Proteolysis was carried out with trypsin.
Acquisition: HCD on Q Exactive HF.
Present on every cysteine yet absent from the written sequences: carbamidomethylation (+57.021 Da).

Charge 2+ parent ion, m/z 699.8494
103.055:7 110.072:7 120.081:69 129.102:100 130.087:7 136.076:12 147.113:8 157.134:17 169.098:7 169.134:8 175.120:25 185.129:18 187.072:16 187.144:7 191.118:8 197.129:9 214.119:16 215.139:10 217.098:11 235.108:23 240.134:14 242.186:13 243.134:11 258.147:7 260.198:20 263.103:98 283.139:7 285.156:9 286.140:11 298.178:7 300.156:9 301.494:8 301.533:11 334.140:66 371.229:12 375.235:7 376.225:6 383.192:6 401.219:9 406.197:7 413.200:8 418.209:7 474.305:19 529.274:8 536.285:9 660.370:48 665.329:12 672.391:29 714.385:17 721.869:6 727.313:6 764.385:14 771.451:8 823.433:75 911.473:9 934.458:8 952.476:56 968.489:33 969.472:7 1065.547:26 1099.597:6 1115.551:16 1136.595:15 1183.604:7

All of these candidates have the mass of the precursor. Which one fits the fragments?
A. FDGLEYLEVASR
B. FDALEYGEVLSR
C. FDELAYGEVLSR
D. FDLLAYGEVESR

Option B: FDALEYGEVLSR.

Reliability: 0.99
Identified fragments: 175.120 = y1+ | 375.235 = y3+ | 474.305 = y4+ | 660.370 = y6+ | 823.433 = y7+ | 952.476 = y8+ | 1136.595 = y10+ | 263.103 = b2+ | 334.140 = b3+ | 934.458 = y8-H2O+ | 235.108 = a2+ | 157.134 = internal-AL-CO | 185.129 = internal-AL | 187.072 = internal-DA | 215.139 = internal-LE-CO | 243.134 = internal-LE | 286.140 = internal-GEV | 300.156 = internal-DAL | 406.197 = internal-LEY | 120.081 = imm(F) | 136.076 = imm(Y)
Likely co-fragmented peptide: VNAFGFVETPYR, 2+, precursor 700.36. Ions: 214.119 = b2+ | 285.156 = b3+ | 536.285 = y4+ | 665.329 = y5+ | 968.489 = y8+ | 1115.551 = y9+